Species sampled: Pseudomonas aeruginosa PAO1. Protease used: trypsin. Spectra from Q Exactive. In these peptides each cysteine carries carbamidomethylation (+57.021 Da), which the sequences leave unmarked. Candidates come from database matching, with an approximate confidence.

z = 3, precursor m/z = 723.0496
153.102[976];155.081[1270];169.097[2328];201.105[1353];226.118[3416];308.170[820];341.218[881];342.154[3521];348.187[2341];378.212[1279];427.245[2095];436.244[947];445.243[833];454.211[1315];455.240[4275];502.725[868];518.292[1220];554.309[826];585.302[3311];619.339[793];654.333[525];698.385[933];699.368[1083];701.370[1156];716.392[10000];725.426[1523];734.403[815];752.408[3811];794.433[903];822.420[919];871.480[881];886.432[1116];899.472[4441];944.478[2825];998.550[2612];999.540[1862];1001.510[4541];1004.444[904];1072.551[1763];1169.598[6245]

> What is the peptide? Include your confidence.
FGHLPTVFVPAGPMPTGISNK
ID confidence: secure

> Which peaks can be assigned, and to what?
internal-GP at 155.08, internal-PA at 169.10, internal-PAG at 226.12, internal-GHL at 308.17, b3 at 342.15, y3 at 348.19, a4 at 427.25, internal-PTVF at 445.24, internal-PAGPM at 454.21, b4 at 455.24, y5 at 518.29, y12^2+ at 585.30, y6 at 619.34, y7-H2O at 698.39, y7-NH3 at 699.37, y7 at 716.39, b7-H2O at 734.40, b7 at 752.41, a8 at 871.48, b8 at 899.47, y9 at 944.48, b9 at 998.55, y10 at 1001.51, y11 at 1072.55, y12 at 1169.60